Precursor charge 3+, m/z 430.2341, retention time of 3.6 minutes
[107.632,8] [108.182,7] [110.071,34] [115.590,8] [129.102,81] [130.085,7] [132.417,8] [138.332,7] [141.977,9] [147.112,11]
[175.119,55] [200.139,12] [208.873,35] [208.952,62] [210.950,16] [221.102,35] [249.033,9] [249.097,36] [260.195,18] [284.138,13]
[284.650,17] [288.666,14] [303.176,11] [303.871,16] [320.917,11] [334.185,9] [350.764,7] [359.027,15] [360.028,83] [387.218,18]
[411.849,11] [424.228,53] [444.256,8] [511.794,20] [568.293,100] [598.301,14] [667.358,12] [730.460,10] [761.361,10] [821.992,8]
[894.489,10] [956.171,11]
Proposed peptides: {"EHKNIVHQQR": "confident"}
Modifications: none
Theoretical neutral mass: 1287.6796 Da
Error: +0.7 ppm
Matched intensity: 40%
Backbone bonds with an ion: 7 of 9
Source protein: F-BAR and double SH3 domains protein 2 (FCHSD2, O94868)
Location: 338-347
What each peak is:
- 568.293: y4
- 175.119: y1
- 424.228: p-18^3+
- 249.097: b2-18
- 110.071: H immonium
- 511.794: y8^2+
- 387.218: y9^3+
- 284.650: y4^2+
- 667.358: y5
- 303.176: y2
- 894.489: y7
- 334.185: y5^2+

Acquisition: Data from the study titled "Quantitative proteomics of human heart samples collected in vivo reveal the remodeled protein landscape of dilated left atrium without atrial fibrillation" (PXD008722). This one is from Homo sapiens. Sample details: material: right atrium biopsy; clinical group: mitral valve regurgitation; fraction: 12. Digestion enzyme: trypsin. Fragmentation: HCD; instrument: Q Exactive.